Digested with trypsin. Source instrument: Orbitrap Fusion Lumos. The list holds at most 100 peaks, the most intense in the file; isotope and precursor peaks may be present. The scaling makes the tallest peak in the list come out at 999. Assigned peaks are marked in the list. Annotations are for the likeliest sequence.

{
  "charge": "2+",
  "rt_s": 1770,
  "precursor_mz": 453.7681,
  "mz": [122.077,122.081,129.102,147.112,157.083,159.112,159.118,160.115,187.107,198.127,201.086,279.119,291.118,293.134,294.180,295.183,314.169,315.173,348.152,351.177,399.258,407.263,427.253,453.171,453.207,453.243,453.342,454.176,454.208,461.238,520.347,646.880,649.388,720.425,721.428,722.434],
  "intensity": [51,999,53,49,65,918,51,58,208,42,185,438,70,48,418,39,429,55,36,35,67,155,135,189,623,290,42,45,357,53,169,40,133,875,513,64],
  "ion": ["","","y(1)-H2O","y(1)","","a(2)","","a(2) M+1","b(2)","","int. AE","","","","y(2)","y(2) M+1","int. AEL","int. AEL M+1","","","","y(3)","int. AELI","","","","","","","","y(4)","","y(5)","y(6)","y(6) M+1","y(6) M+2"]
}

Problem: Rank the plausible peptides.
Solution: SVAELIFK [high]